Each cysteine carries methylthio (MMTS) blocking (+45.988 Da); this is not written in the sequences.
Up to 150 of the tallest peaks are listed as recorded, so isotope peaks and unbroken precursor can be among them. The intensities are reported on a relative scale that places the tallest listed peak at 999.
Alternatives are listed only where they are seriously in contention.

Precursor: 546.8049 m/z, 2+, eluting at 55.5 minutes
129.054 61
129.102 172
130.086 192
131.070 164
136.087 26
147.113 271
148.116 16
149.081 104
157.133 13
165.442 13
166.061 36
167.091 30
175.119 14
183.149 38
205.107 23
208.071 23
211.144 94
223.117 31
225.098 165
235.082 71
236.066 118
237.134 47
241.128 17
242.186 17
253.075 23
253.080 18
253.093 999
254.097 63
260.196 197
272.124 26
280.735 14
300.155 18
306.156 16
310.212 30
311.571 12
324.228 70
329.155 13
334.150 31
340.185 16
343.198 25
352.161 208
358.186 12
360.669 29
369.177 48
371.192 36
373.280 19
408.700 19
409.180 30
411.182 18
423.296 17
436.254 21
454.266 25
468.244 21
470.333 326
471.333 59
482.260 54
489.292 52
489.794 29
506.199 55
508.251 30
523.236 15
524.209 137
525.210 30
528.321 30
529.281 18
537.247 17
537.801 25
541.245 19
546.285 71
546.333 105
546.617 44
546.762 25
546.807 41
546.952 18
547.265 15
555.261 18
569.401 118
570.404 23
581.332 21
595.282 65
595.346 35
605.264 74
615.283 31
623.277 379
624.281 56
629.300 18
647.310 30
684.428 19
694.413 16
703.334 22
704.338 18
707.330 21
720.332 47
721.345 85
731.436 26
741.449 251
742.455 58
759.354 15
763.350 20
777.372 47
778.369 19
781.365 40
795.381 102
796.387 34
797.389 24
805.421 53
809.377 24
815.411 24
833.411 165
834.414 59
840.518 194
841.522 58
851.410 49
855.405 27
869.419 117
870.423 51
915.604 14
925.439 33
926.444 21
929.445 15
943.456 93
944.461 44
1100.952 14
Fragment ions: 147.113 y1 +K, 260.196 y2 +I, 373.280 y3 +L, 470.333 y4 +P, 569.401 y5 +V, 684.428 y6 +D, 741.449 y7 +G, 840.518 y8 +V, 489.292 y9^2+ +H, 253.093 b2 +DH, 352.161 b3 +V, 409.180 b4 +G, 524.209 b5 +D, 623.277 b6 +V, 720.332 b7 +P, 360.669 b7^2+, 833.411 b8 +L, 129.102 y1-H2O, 130.086 y1-NH3, 242.186 y2-H2O, 235.082 b2-H2O, 334.150 b3-H2O, 506.199 b5-H2O, 605.264 b6-H2O, 815.411 b8-H2O, 225.098 a2, 595.282 a6, 805.421 a8, 537.801 precursor-H2O^2+, 546.807 precursor^2+, 183.149 internal PL-CO, 211.144 internal PL, 237.134 internal HV, 272.124 internal VGD, 310.212 internal VPL, 324.228 internal PLI, 369.177 internal GDVP, 371.192 internal VGDV, 423.296 internal VPLI, 148.116 y1 M+1, 254.097 b2 M+1, 471.333 y4 M+1, 489.794 y9^2+ M+1, 525.210 b5 M+1, 570.404 y5 M+1, 624.281 b6 M+1, 742.455 y7 M+1, 834.414 b8 M+1, 841.522 y8 M+1
Best match: DHVGDVPLIK (almost certain)
Chemical formula: C49H81N13O15; Calculated mass: 1091.5975 Da; Precursor error: -2.1 ppm; Matched intensity: 67%; Bonds covered: 9 of 9; Observed mass: 1091.595 Da; Residues the ladder does not order: none

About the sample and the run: The sample material stems from Marchantia polymorpha. The sample was digested using trypsin. Mass spectrometer: Orbitrap Exploris 480. Fragmentation method: HCD.